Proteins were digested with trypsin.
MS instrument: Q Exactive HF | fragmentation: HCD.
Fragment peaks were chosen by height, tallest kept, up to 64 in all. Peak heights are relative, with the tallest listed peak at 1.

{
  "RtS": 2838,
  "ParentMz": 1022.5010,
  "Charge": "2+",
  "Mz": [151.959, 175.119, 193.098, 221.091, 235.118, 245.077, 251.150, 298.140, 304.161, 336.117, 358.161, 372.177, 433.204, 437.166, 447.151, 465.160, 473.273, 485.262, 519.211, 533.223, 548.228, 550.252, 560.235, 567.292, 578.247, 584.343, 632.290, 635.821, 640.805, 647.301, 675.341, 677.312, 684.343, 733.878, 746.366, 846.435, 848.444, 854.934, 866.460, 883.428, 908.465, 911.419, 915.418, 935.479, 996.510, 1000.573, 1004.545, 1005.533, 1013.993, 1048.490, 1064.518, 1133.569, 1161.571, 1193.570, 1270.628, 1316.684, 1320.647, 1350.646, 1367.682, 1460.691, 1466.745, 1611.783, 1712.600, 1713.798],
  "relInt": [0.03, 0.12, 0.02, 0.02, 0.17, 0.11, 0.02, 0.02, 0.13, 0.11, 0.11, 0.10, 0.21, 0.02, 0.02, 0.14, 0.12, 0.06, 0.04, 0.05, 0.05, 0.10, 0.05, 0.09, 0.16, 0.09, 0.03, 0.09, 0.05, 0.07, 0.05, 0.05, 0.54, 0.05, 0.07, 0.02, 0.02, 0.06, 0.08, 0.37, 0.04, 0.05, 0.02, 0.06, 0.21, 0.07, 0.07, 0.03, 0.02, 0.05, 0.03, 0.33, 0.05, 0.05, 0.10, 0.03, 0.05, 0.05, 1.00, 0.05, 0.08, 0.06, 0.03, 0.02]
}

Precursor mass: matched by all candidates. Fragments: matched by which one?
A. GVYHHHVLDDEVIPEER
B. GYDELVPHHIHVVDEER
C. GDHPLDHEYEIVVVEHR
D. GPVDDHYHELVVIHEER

B = GYDELVPHHIHVVDEER. Matched b and y ions per candidate: 4 for A, 26 for B, 1 for C and 4 for D.

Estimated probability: 99%
Peak assignments: y1 at 175.12 | a2 at 193.10 | b2 at 221.09 | PH internal at 235.12 | DE internal at 245.08 | HI internal at 251.15 | y2 at 304.16 | b3 at 336.12 | DEL internal at 358.16 | PHH internal at 372.18 | y3 at 433.20 | a4 at 437.17 | b4-18 at 447.15 | b4 at 465.16 | PHHI internal at 485.26 | y4 at 548.23 | a5 at 550.25 | b5-18 at 560.24 | y9(2+) at 567.29 | b5 at 578.25 | y10(2+) at 635.82 | b11-18(2+) at 640.81 | y5 at 647.30 | y11-18(2+) at 675.34 | b6 at 677.31 | y11(2+) at 684.34 | y12(2+) at 733.88 | y6 at 746.37 | y14-17(2+) at 846.44 | y14(2+) at 854.93 | y7 at 883.43 | b8 at 911.42 | y8 at 996.51 | prec-17(2+) at 1013.99 | b9 at 1048.49 | y9 at 1133.57 | b10 at 1161.57 | y10 at 1270.63 | y11-17 at 1350.65 | y11 at 1367.68 | y12 at 1466.75 | b14 at 1611.78